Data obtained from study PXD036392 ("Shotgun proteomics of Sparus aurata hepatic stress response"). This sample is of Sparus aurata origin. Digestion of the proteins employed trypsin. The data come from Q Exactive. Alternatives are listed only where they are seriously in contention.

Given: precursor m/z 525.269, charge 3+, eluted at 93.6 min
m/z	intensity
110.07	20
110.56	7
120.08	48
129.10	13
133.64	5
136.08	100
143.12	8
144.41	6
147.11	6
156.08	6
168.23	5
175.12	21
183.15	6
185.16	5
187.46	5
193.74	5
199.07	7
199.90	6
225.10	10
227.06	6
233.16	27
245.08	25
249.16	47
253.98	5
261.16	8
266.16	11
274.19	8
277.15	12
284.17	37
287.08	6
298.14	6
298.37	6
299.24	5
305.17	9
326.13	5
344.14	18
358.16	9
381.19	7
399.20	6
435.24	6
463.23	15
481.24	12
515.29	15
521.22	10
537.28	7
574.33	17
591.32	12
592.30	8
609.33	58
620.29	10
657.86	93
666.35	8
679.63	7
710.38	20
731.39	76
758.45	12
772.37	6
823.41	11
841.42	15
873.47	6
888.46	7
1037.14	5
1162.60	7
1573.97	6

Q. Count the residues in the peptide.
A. Length: 13 residues.

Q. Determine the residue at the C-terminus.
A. Lysine (K)

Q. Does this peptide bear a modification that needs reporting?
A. None.

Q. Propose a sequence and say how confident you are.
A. YIEDVIMTPLDHK (prob. 0.99)

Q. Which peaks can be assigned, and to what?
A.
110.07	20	Imm-H
110.56	7	unassigned
120.08	48	unassigned
129.10	13	y1-H2O
133.64	5	unassigned
136.08	100	Imm-Y
143.12	8	unassigned
144.41	6	unassigned
147.11	6	y1
156.08	6	unassigned
168.23	5	unassigned
175.12	21	unassigned
183.15	6	unassigned
185.16	5	unassigned
187.46	5	unassigned
193.74	5	unassigned
199.07	7	unassigned
199.90	6	unassigned
225.10	10	unassigned
227.06	6	unassigned
233.16	27	unassigned
245.08	25	unassigned
249.16	47	a2
253.98	5	unassigned
261.16	8	unassigned
266.16	11	y2-H2O
274.19	8	unassigned
277.15	12	b2
284.17	37	y2
287.08	6	unassigned
298.14	6	unassigned
298.37	6	unassigned
299.24	5	unassigned
305.17	9	y5(2+)
326.13	5	internal EDV-H2O
344.14	18	internal EDV
358.16	9	internal IED
381.19	7	y3-H2O
399.20	6	y3
435.24	6	unassigned
463.23	15	internal PLDH
481.24	12	unassigned
515.29	15	unassigned
521.22	10	b4
537.28	7	unassigned
574.33	17	unassigned
591.32	12	y5-H2O
592.30	8	a5
609.33	58	y5
620.29	10	b5
657.86	93	unassigned
666.35	8	unassigned
679.63	7	unassigned
710.38	20	y6
731.39	76	unassigned
758.45	12	unassigned
772.37	6	unassigned
823.41	11	y7-H2O
841.42	15	y7
873.47	6	unassigned
888.46	7	unassigned
1037.14	5	unassigned
1162.60	7	unassigned
1573.97	6	unassigned

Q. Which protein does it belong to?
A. 6-pyruvoyl tetrahydrobiopterin synthase (PTS, A0A671V752), residues 82 to 94.

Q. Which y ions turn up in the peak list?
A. y1, y2, y3, y5, y6 and y7.

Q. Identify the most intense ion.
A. The annotation at m/z 136.08 is Imm-Y, which stands for the immonium ion of tyrosine.

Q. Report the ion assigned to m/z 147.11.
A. m/z 147.11 corresponds to y1, i.e. the last residue (K), charge 1+.